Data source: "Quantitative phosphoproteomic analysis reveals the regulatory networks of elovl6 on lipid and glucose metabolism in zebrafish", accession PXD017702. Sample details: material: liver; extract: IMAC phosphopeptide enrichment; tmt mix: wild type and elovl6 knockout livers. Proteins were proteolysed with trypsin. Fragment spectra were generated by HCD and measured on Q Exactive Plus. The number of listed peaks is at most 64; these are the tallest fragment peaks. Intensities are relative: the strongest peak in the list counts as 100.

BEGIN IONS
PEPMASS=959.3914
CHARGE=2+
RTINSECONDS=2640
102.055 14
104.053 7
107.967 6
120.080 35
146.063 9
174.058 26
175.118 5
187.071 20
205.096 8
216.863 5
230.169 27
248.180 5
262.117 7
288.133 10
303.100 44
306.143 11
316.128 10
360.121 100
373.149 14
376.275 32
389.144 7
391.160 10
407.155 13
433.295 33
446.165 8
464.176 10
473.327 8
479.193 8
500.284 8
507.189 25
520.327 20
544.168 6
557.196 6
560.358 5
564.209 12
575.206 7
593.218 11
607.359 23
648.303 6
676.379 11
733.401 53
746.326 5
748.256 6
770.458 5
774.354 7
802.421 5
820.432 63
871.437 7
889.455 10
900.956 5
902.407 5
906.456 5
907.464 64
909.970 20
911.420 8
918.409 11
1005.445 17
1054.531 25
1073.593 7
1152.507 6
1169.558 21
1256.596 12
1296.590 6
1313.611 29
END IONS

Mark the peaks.
* 360.121 = b3
* 907.464 = y8-H3PO4
* 820.432 = y7-H3PO4
* 733.401 = y6-H3PO4
* 303.100 = b2
* 120.080 = Imm-F
* 433.295 = y2
* 376.275 = y1
* 1313.611 = y12-H3PO4
* 230.169 = intact tag
* 174.058 = b1
* 1054.531 = y9-H3PO4
* 507.189 = b4
* 607.359 = y4
* 1169.558 = y10-H3PO4
* 520.327 = y3
* 187.071 = int EG
* 1005.445 = y8
* 102.055 = Imm-E
* 407.155 = int FGSD
* 1256.596 = y11-H3PO4
* 564.209 = b5
* 918.409 = y7
* 676.379 = y5-H3PO4
* 391.160 = int EGFG
* 146.063 = a1
* 479.193 = a4
* 205.096 = int GF
* 774.354 = y5
* 104.053 = Imm-M
* 262.117 = int GFG
* 748.256 = b7-H2O
* 1152.507 = y9

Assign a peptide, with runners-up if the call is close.
(ac)-MEGFGSDFSSGS(ph)SSGK(tmt) (prob. 0.98)